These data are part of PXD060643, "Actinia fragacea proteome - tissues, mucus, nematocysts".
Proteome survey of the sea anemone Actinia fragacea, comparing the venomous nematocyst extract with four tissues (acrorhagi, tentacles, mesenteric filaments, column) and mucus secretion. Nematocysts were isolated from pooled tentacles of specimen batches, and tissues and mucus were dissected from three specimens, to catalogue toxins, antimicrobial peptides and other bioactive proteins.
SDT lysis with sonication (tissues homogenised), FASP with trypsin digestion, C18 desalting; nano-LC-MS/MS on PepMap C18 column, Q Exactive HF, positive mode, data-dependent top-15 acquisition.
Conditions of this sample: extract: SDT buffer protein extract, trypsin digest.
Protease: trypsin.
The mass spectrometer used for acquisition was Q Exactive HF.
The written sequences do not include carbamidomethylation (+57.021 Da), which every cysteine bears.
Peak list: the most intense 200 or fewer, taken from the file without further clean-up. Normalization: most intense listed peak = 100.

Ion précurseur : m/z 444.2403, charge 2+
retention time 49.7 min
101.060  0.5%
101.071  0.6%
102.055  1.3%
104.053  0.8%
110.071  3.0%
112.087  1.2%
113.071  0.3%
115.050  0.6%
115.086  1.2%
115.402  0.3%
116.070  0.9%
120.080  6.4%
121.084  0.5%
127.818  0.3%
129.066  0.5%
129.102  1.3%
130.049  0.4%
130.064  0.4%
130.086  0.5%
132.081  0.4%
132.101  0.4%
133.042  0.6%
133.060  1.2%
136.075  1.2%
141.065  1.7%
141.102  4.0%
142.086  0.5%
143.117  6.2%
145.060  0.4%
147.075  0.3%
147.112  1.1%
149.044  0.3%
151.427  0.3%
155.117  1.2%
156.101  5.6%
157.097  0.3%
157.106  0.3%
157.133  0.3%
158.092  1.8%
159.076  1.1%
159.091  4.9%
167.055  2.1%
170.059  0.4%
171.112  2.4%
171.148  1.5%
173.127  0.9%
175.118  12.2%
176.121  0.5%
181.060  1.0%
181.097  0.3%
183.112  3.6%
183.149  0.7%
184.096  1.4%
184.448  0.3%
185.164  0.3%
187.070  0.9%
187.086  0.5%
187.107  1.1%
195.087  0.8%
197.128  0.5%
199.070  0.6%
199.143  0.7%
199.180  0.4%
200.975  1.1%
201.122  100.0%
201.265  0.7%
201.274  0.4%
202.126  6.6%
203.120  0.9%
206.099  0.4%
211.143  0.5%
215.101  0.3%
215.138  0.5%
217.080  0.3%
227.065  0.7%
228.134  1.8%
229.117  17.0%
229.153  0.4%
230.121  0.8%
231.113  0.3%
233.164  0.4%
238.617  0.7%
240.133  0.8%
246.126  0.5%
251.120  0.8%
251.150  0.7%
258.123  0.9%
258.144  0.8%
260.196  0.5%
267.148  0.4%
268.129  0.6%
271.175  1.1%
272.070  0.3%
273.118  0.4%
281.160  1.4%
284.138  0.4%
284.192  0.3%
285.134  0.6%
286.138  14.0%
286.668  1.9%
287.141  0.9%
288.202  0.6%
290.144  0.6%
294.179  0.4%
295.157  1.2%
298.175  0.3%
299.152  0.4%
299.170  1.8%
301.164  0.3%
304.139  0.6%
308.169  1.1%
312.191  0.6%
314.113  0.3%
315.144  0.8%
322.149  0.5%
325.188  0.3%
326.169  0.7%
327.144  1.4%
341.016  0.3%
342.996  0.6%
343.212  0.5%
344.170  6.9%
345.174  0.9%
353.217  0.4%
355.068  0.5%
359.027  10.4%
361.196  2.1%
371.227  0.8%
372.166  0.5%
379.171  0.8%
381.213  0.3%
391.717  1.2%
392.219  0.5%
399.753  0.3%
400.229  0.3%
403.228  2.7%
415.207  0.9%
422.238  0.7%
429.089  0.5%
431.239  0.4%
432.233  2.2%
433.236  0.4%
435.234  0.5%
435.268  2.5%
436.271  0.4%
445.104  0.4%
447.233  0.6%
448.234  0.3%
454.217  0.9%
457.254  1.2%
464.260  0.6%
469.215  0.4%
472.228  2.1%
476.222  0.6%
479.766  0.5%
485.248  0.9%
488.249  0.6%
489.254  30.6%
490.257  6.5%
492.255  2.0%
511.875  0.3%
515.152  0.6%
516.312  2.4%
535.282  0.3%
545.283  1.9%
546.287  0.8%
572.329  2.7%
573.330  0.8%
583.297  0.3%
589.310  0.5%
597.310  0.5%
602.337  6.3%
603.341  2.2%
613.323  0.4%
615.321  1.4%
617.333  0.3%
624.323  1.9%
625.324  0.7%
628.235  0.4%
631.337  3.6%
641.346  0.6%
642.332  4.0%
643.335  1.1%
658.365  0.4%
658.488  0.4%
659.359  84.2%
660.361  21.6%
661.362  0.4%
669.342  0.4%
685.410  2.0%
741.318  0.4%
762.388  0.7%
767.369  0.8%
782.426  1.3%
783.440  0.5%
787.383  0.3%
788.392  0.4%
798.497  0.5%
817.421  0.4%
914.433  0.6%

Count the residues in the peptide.
8 residues.

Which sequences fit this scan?
DIGLGAWR
Match confidence: 0.99

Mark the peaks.
101.071 internal GA-CO, 112.087 Imm-R-NH3, 129.066 internal GA, 143.117 internal IG-CO, 157.106 y1-H2O, 158.092 y1-NH3, 159.091 Imm-W, 171.112 internal IG, 175.118 y1, 176.121 y1 iso1, 201.122 a2, 202.126 a2 iso1, 228.134 internal GLG, 229.117 b2, 230.121 b2 iso1, 258.123 internal AW, 258.144 a3, 268.129 b3-H2O, 286.138 b3, 287.141 b3 iso1, 299.170 internal GLGA, 315.144 internal GAW, 344.170 y2-NH3, 345.174 y2-NH3 iso1, 361.196 y2, 381.213 b4-H2O, 415.207 y3-NH3, 432.233 y3, 433.236 y3 iso1, 435.234 prec-H2O++, 472.228 y4-NH3, 489.254 y4, 490.257 y4 iso1, 602.337 y5, 603.341 y5 iso1, 642.332 y6-NH3, 643.335 y6-NH3 iso1, 659.359 y6, 660.361 y6 iso1, 661.362 y6 iso2